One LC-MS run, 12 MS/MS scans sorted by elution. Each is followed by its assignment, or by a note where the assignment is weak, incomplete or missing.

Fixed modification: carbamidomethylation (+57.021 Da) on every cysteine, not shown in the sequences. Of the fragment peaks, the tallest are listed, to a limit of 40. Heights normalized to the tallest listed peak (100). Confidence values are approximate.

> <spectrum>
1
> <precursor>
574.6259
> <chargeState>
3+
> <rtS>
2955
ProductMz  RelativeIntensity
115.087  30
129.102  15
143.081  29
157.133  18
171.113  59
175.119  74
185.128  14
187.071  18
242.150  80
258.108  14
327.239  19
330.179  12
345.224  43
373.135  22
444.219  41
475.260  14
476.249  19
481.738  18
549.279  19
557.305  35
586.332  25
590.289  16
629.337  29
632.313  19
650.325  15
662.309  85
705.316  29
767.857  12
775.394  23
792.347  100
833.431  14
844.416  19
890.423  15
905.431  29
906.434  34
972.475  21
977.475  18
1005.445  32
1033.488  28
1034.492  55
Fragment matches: y1 (175.119), y5 (586.332), y7 (844.416), y8 (972.475), b6 (549.279), b7 (650.325), b7-H2O (632.313)
Interpretation: HASGPVTVQEEPNSIR picked at isotope +1 - probable, 90%
Mods: none; Stretches of unproven order: H1-V6, P12-I15

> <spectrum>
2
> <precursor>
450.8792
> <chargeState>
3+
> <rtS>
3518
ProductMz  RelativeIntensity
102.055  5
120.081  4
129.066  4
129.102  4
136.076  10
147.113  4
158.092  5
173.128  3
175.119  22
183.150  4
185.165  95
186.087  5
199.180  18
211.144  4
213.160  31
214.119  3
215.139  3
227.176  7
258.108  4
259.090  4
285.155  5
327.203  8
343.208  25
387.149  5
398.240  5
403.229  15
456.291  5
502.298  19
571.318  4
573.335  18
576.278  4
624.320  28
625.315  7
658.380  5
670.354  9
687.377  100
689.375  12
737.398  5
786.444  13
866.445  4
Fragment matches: y1 (175.119), y3 (343.208), y4 (456.291), y5 (571.318), y1-NH3 (158.092)
Interpretation: NPSTGAEVDIPAR plus an aluminium ion in place of three protons (+23.958 Da), site not determined - uncertain, 40%; else something else - uncertain, 60%

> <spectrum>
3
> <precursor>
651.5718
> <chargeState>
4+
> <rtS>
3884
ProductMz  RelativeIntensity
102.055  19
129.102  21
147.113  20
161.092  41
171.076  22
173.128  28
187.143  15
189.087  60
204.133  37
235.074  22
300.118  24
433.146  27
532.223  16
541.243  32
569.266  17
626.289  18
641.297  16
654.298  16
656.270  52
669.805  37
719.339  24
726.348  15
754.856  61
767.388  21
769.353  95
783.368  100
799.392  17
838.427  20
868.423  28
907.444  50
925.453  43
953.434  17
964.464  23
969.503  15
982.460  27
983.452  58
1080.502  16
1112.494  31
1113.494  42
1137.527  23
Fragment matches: no assignments
Interpretation: no reliable match

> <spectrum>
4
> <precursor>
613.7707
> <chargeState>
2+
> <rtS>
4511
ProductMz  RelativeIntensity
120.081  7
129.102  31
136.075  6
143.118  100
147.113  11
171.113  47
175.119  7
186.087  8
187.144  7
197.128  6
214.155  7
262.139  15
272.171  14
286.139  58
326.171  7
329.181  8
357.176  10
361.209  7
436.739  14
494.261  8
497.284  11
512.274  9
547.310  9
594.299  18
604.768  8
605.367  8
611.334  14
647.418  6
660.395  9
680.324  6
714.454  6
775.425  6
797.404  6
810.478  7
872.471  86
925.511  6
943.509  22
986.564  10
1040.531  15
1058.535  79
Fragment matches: y1 (147.113), y1-H2O (129.102), prec-NH3²⁺ (604.768), F immonium (120.081)
Interpretation: DM[+15.9949]DASPLGFEK picked at isotope +1 - outside chance, 20%; else TGIGTNTDM[+15.9949]DGK picked at isotope +1 - outside chance, 10%; else something else - favoured, 70%
The evidence is split between these peptides.

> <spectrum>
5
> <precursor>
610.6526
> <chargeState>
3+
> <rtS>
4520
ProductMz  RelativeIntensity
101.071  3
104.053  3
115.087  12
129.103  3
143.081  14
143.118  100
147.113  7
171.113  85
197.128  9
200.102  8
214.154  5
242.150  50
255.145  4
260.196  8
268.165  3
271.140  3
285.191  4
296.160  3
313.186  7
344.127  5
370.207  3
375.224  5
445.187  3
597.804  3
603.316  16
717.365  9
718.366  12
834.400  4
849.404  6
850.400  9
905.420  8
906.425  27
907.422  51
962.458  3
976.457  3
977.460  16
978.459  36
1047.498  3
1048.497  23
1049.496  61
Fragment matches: y7 (834.400), y8 (962.458), b2 (242.150), b3 (313.186), b3-NH3 (296.160), a1 (101.071), a2 (214.154), a3 (285.191)
Interpretation: QIAAVEAALQASEEKDR picked at isotope +1 - uncertain, 55%; else something else - uncertain, 45%

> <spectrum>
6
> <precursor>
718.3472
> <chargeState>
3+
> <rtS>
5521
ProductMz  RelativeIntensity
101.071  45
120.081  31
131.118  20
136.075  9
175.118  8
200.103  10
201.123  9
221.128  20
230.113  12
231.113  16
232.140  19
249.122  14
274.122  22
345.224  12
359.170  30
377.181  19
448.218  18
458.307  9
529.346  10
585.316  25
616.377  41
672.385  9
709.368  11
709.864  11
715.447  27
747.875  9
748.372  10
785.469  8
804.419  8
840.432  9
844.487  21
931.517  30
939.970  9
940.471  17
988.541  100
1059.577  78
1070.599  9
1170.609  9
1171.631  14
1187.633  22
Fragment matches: no assignments
Interpretation: no reliable match

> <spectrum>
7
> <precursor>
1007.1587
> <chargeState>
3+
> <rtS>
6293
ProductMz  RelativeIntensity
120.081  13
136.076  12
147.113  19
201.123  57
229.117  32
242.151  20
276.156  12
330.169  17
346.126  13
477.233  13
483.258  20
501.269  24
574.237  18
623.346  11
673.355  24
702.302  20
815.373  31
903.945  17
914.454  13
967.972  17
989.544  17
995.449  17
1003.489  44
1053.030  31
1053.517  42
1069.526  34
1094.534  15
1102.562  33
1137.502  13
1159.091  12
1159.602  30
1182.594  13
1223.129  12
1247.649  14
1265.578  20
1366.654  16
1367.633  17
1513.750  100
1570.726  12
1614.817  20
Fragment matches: y1 (147.113), y2 (276.156), y5 (623.346), y15²⁺ (903.945), y16²⁺ (967.972), y17²⁺ (1003.489), y18²⁺ (1053.030), y19²⁺ (1102.562), y20²⁺ (1159.091), y21²⁺ (1223.129), b2 (229.117), b3 (330.169), b5 (574.237), b6 (702.302), b7 (815.373), b8 (914.454), y10-NH3 (1247.649), a2 (201.123), QL internal (242.151), TDE internal (346.126), F immonium (120.081), y20²⁺ 13C (1159.602)
Interpretation: DLTDEQLVVAQGQENNERQDLSFIEK picked at isotope +1 - probable, 90%
Mods: none; Stretches of unproven order: D1-L2, D4-E5, G12-L21, S22-I24

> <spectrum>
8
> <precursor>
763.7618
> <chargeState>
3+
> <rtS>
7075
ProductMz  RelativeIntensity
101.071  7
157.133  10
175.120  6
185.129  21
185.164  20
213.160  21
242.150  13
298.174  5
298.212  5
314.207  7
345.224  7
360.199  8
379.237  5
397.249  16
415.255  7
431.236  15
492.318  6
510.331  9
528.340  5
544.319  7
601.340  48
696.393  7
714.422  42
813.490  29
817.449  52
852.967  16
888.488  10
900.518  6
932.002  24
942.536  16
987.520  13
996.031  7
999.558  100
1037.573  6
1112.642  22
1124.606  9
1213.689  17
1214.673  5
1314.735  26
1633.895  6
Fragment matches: y1 (175.120), y3 (345.224), y8 (900.518), y9 (1037.573), y10 (1124.606), y15 (1633.895), y15²⁺ (817.449), y16²⁺ (852.967), y17²⁺ (888.488), y18²⁺ (932.002), y19²⁺ (996.031), b2 (185.129), b3 (298.212), y19-NH3²⁺ (987.520), a2 (157.133), Q immonium (101.071)
Interpretation: LAIQSAAPGLELSHLDVLDAVR picked at isotope +1 - secure, 99%
Mods: none; Stretches of unproven order: L1-A2, P8-L12, L15-D19, A20-V21

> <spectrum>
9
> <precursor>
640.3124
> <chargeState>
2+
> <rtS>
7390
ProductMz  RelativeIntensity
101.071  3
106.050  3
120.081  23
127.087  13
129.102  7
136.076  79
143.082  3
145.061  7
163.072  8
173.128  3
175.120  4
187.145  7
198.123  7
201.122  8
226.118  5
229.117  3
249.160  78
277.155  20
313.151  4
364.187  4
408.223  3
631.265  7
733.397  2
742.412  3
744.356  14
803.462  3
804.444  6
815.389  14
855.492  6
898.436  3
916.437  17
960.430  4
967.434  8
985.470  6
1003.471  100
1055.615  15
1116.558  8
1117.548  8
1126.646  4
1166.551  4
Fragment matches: y1 (106.050), y2 (163.072), y6 (631.265), y7 (744.356), y8 (815.389), y9 (916.437), y10 (1003.471), y11 (1116.558), b2 (277.155), b3 (364.187), b10 (1117.548), y2-H2O (145.061), y9-H2O (898.436), y10-H2O (985.470), a2 (249.160), LS-CO internal (173.128), LS internal (201.122), F immonium (120.081), Y immonium (136.076)
Interpretation: YLSTALFEGLGS and a sodium ion in place of a proton (+21.982 Da), position not fixed by the fragments - probable, 90%

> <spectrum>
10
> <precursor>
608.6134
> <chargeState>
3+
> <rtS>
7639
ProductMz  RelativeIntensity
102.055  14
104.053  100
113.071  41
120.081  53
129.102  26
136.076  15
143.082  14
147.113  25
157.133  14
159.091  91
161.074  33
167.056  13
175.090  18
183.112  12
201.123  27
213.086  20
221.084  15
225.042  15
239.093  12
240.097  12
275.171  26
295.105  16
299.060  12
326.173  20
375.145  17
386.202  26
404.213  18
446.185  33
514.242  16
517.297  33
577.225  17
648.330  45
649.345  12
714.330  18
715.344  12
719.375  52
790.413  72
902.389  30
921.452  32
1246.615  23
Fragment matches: y1 (147.113), y2 (275.171), y3 (404.213), y4 (517.297), y6 (719.375), y7 (790.413), y8 (921.452), y11 (1246.615), b3 (375.145), b4 (446.185), b5 (577.225), b8 (902.389), y1-H2O (129.102), y3-H2O (386.202), a2 (161.074), AA internal (143.082), PD internal (213.086), PDL internal (326.173), E immonium (102.055), M immonium (104.053), W immonium (159.091)
Interpretation: GMWAMPDLMAAMLEQK picked at isotope +1 - secure, 99%
Mods: none; Stretches of unproven order: G1-W3, P6-L8, A11-M12

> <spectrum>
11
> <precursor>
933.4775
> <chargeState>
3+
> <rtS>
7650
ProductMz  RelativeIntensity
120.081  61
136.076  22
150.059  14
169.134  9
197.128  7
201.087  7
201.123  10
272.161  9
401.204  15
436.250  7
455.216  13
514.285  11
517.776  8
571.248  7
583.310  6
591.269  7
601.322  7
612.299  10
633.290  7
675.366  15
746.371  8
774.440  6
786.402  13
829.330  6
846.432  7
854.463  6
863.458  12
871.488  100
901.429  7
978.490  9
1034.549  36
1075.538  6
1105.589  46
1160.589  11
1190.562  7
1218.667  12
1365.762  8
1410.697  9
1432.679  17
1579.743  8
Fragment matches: y6 (675.366), y7 (774.440), y8 (871.488), y8²⁺ (436.250), y9 (1034.549), y9²⁺ (517.776), y10 (1105.589), y11 (1218.667), y12 (1365.762), b2 (201.123), b3 (272.161), b4 (401.204), b5 (514.285), b6 (601.322), b8 (863.458), b9 (978.490), b10 (1075.538), b11 (1190.562), b13 (1432.679), b14 (1579.743), y8-NH3 (854.463), b6-H2O (583.310), b7-H2O (746.371), PV-CO internal (169.134), PV internal (197.128), AE internal (201.087), PDIE internal (455.216), PVVNSD internal (612.299), F immonium (120.081), Y immonium (136.076)
Interpretation: SLAELSYVDPDIEFIAYPVVNSDLK picked at isotope +1 - secure, 99%
Mods: none; Stretches of unproven order: S1-L2, Y7-V8, I12-E13, V20-K25

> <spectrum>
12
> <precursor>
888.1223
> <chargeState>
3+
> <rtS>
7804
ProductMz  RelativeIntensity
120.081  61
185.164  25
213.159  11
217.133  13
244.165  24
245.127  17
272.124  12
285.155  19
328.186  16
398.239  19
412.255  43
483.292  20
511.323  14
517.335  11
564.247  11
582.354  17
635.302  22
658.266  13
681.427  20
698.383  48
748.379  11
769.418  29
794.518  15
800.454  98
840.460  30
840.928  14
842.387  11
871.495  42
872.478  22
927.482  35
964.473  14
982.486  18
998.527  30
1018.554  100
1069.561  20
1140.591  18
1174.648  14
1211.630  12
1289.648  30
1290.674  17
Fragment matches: y5 (517.335), y8 (800.454), y9 (871.495), y10 (1018.554), y12 (1174.648), y16²⁺ (840.928), b2 (213.159), b3 (328.186), b7 (748.379), b9 (982.486), b9-H2O (964.473), a2 (185.164), PF-CO internal (217.133), PF internal (245.127), N[+0.9840]GV internal (272.124), PFFN[+0.9840]G internal (564.247), F immonium (120.081)
Interpretation: VIDFTTAYAPFFN[+0.9840]GVFAPADVSIAK - probable, 85%; else something else - outside chance, 15%
Mods: deamidation on N13; Stretches of unproven order: V1-I2, F4-A7, Y8-A9, P10-N13, G14-V15, P18-D20, V21-K25

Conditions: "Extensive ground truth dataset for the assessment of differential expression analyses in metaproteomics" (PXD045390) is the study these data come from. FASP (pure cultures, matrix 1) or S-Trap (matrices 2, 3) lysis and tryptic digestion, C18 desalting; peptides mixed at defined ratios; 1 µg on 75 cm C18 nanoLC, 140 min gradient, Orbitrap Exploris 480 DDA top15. Protease for the digest: trypsin. The instrument in this experiment was Orbitrap Exploris 480; ions were fragmented by HCD.